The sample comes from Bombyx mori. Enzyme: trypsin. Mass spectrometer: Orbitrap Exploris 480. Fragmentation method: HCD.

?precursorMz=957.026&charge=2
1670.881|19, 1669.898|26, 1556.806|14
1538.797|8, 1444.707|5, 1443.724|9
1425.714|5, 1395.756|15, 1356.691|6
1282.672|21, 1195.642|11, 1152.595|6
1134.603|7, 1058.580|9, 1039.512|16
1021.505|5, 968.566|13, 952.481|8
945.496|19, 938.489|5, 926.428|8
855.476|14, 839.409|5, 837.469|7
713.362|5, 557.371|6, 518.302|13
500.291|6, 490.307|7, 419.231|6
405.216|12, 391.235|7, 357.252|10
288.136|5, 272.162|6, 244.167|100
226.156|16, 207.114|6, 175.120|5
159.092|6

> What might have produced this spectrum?
1. IGTFVISHIGSEDSLLPK	near certain, 99%

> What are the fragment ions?
226.156 y2-H2O
244.167 y2
272.162 b3
357.252 y3
391.235 a4
405.216 internal GTFV
419.231 b4
490.307 a5
500.291 b5-H2O
518.302 b5
557.371 y5
713.362 b14-H2O++
837.469 b8-H2O
855.476 b8
945.496 y9
968.566 b9
1058.580 y10
1195.642 y11
1282.672 y12
1356.691 b13
1395.756 y13
1425.714 b14-H2O
1443.724 b14
1538.797 b15-H2O
1556.806 b15
1669.898 b16